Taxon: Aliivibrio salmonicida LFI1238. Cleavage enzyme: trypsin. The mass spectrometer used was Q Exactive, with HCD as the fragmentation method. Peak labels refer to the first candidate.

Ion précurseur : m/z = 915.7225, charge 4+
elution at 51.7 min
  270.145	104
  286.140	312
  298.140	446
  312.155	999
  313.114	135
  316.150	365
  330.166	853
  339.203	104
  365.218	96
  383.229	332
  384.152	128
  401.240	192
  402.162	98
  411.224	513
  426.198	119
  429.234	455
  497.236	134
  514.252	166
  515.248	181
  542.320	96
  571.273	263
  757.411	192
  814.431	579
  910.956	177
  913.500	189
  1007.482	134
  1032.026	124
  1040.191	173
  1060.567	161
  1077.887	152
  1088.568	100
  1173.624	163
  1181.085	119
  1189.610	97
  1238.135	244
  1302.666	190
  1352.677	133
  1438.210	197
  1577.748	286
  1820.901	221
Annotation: 312.155 [b3-H2O]; 330.166 [b3]; 814.431 [y8]; 411.224 [b4-H2O]; 429.234 [b4]; 298.140 [DTV-H2O internal]; 316.150 [DTV internal]; 286.140 [LGD internal]; 1238.135 [y23++]; 1820.901 [y17]; 401.240 [a4]; 757.411 [y7]; 1302.666 [y24++]; 913.500 [y9]; 910.956 [y17++]; 1040.191 [y30+++]; 514.252 [PSLTD internal]; 1173.624 [y22++]; 1060.567 [y10]; 1077.887 [y31+++]; 1352.677 [y12]; 1032.026 [y19++]; 1088.568 [y20++]; 1189.610 [y11]; 542.320 [b5]
Best match: IDTVLGDASALEEGLLNKPGGKEYEFVGPSLTDPK
Confidence: probable, 90%
Chemical formula: C163H259N39O56
Precursor error: -0.2 ppm
Bond coverage: 15 of 34
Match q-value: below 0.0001
Protein match: Arginine/ornithine periplasmic binding protein-dependent transporter (aotJ, B6EH61)
Species: Aliivibrio salmonicida
Precursor neutral mass: 3658.861 Da
Order not fixed by the main ion series: I1-T3, G6-L11, G14-L15, N17-K18, P19-E23, P29-K35